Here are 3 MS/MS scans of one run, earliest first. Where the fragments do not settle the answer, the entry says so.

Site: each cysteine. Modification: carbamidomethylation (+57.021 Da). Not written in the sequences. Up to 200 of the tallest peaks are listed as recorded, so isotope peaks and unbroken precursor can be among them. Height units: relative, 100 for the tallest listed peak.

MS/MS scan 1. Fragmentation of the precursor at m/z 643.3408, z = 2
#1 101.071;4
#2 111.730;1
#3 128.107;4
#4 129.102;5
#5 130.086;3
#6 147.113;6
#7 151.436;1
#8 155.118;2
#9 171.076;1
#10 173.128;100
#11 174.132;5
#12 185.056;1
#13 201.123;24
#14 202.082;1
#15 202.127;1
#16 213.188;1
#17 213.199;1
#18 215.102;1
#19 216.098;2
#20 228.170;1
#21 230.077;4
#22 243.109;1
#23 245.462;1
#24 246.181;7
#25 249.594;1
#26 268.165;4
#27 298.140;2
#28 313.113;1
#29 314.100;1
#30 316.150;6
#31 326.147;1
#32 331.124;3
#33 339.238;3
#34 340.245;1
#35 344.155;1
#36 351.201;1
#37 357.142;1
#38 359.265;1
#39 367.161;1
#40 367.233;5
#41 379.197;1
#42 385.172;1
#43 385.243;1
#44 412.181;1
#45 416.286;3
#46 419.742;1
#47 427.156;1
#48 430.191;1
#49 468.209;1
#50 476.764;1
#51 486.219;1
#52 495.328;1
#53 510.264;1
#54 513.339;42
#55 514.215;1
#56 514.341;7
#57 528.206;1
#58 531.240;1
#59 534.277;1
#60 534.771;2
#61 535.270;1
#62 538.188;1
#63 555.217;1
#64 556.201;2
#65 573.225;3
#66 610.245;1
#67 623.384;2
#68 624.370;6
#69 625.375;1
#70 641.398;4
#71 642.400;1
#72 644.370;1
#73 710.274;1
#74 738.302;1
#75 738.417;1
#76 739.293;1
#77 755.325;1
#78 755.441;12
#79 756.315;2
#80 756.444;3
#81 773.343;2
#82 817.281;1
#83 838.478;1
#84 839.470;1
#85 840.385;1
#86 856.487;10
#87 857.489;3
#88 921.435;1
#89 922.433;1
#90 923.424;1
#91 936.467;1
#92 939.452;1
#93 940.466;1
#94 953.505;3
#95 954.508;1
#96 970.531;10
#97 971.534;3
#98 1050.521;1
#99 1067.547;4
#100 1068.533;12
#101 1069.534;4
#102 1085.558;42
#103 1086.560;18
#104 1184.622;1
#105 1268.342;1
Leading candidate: TVDNANQP(ox)GLLK
Assignment confidence: very low, 35%
Fragment assignments: 147.113 = y1, 856.487 = y8, 970.531 = y9, 1085.558 = y10, 1184.622 = y11, 201.123 = b2, 316.150 = b3, 430.191 = b4, 129.102 = y1-H2O, 130.086 = y1-NH3, 953.505 = y9-NH3, 1067.547 = y10-H2O, 1068.533 = y10-NH3, 534.277 = y10-H2O++, 534.771 = y10-NH3++, 298.140 = b3-H2O, 412.181 = b4-H2O, 173.128 = a2, 171.076 = internal P(ox)G, 202.082 = internal DN-CO, 215.102 = internal VD, 230.077 = internal DN, 243.109 = internal NQ, 101.071 = immonium Q, 174.132 = a2 iso1, 202.127 = b2 iso1, 535.270 = y10-NH3++ iso1, 857.489 = y8 iso1, 954.508 = y9-NH3 iso1, 971.534 = y9 iso1, 1069.534 = y10-NH3 iso1, 1086.560 = y10 iso1

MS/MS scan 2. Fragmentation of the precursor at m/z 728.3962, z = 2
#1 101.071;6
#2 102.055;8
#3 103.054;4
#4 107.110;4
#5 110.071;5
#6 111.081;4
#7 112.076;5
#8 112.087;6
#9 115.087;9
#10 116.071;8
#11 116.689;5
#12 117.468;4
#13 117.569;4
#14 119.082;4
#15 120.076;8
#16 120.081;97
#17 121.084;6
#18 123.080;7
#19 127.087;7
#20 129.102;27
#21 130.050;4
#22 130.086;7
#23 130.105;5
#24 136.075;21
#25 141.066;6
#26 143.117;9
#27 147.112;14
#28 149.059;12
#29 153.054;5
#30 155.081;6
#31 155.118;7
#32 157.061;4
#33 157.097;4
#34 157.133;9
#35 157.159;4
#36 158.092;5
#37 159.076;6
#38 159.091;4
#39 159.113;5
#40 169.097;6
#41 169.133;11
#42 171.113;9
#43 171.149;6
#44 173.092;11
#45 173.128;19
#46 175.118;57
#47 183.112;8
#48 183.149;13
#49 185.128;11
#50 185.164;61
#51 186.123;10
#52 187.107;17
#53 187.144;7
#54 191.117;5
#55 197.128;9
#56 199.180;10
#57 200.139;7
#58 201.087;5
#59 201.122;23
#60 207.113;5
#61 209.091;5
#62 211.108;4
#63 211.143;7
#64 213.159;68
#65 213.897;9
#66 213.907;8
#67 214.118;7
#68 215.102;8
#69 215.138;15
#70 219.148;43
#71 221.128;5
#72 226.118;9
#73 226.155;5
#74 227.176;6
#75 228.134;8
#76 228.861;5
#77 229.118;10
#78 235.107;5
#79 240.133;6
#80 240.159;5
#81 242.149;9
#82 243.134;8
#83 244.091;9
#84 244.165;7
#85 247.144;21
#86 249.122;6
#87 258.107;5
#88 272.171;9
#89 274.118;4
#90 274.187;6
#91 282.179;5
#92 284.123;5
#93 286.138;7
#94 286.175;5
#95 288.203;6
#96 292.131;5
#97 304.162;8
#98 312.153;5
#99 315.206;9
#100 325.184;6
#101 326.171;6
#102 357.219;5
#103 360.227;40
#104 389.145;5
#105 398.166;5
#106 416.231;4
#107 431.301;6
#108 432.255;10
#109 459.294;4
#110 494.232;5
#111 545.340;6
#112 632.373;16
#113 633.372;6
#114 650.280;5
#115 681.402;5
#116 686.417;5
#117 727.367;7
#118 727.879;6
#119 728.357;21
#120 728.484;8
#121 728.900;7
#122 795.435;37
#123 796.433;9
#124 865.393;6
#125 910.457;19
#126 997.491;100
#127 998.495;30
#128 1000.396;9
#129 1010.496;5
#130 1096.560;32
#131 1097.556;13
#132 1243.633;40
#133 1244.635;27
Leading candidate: LVFVSDYSITK(fo)R
Assignment confidence: fairly high, 85%
Error: +0.6 ppm
Matched intensity: 57%
Bond coverage: 9 of 11
From protein: Deleted in malignant brain tumors 1 protein (Dmbt1, A0A2B4SY77)
Order not shown by the fragments: L1-V2, T10-K11
Fragment assignments: 175.118 = y1, 432.255 = y3, 545.340 = y4, 632.373 = y5, 795.435 = y6, 910.457 = y7, 997.491 = y8, 1096.560 = y9, 1243.633 = y10, 213.159 = b2, 360.227 = b3, 459.294 = b4, 158.092 = y1-NH3, 185.164 = a2, 431.301 = a4, 159.113 = internal VS-CO, 169.097 = internal VS-H2O, 173.128 = internal SI-CO, 183.112 = internal SI-H2O, 187.107 = internal VS, 187.144 = internal IT-CO, 197.128 = internal IT-H2O, 201.122 = internal SI, 215.138 = internal IT, 219.148 = internal VF-CO, 247.144 = internal VF, 112.087 = immonium R-NH3, 120.081 = immonium F, 136.075 = immonium Y, 121.084 = immonium F iso1, 633.372 = y5 iso1, 796.433 = y6 iso1, 998.495 = y8 iso1, 1097.556 = y9 iso1, 1244.635 = y10 iso1

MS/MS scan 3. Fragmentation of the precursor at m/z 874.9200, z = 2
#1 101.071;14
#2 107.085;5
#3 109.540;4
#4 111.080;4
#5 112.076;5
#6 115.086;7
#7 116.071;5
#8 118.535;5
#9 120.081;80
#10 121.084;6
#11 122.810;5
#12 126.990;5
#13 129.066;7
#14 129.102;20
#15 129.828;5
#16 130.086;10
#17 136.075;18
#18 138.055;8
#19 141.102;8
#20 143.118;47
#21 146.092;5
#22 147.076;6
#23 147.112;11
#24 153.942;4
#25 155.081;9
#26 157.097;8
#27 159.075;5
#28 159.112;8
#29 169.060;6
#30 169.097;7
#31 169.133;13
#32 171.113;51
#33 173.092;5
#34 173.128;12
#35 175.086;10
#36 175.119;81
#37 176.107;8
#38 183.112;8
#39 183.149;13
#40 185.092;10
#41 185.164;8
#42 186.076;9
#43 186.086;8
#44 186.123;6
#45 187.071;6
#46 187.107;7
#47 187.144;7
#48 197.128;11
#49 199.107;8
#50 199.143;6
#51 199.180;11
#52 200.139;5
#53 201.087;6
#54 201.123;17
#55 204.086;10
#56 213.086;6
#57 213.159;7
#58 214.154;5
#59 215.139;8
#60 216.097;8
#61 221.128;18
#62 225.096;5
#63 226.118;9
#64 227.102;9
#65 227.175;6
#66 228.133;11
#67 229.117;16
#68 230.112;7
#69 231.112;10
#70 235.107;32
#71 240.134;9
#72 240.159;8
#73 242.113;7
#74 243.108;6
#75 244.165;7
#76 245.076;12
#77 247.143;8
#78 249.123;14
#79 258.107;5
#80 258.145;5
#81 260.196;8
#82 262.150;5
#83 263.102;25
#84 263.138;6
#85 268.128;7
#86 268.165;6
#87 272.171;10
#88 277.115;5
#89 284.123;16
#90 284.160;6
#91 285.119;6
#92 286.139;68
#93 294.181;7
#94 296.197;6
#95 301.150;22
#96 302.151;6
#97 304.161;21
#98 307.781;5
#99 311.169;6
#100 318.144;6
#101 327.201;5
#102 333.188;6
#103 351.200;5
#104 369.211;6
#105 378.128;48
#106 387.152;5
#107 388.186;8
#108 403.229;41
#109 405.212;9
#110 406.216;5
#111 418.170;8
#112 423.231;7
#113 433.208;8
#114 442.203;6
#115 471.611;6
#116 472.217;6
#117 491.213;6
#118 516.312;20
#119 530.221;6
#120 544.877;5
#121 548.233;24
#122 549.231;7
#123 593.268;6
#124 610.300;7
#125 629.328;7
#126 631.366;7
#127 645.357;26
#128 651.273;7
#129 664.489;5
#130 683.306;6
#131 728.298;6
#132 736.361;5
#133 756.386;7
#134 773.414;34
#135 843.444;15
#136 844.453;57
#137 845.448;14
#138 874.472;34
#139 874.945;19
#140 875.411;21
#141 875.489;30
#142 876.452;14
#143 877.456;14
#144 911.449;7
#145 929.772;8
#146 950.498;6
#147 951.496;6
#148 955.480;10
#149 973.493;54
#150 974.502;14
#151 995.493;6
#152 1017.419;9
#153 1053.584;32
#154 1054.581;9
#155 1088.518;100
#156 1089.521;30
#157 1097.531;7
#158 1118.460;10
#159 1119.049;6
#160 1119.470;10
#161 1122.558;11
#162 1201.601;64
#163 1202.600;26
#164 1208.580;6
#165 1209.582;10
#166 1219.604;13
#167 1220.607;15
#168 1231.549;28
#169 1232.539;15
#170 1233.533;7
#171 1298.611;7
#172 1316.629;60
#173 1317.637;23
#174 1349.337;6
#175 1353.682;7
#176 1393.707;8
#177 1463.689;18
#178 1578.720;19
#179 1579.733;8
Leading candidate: GIDFDLDQ(deam)AQEIVER
Assignment confidence: high, 99%
Error: -0.6 ppm
Matched intensity: 51%
Bond coverage: 13 of 14
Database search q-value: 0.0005
From protein: Otoancorin (Otoa, A0A2B4SUC9)
Order not shown by the fragments: G1-I2
Fragment assignments: 175.119 = y1, 304.161 = y2, 403.229 = y3, 516.312 = y4, 645.357 = y5, 773.414 = y6, 844.453 = y7, 973.493 = y8, 1088.518 = y9, 1201.601 = y10, 1316.629 = y11, 1463.689 = y12, 1578.720 = y13, 171.113 = b2, 286.139 = b3, 433.208 = b4, 548.233 = b5, 756.386 = y6-NH3, 955.480 = y8-H2O, 1298.611 = y11-H2O, 268.128 = b3-H2O, 530.221 = b5-H2O, 143.118 = a2, 258.145 = a3, 405.212 = a4, 173.092 = internal Q(deam)A-CO, 185.164 = internal IV-CO, 201.087 = internal Q(deam)A, 201.123 = internal ID-CO, 213.159 = internal IV, 229.117 = internal ID, 230.112 = internal QE-CO, 235.107 = internal DF-CO, 245.076 = internal DQ(deam), 258.107 = internal QE, 263.102 = internal DF, 378.128 = internal DFD, 491.213 = internal IDFD, 101.071 = immonium Q, 120.081 = immonium F, 121.084 = immonium F iso1, 406.216 = a4 iso1, 974.502 = y8 iso1, 1089.521 = y9 iso1, 1202.600 = y10 iso1, 1317.637 = y11 iso1, 1579.733 = y13 iso1

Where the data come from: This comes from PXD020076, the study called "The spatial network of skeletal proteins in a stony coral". Origin (species): Stylophora pistillata. The study maps spatial protein–protein interactions among the organic matrix proteins embedded in the skeleton of the stony coral Stylophora pistillata. Cleaned, powdered skeleton was chemically cross-linked with BS3, then decalcified in EDTA, giving EDTA-soluble and EDTA-insoluble protein fractions. Cross-linked peptides were identified by tandem mass spectrometry to build interaction networks. Experimental condition: material: skeleton (cleaned skeletal powder); treatment: BS3 cross-linking; extract: EDTA-insoluble skeletal organic matrix. The protease used was trypsin. Which instrument? Q Exactive HF.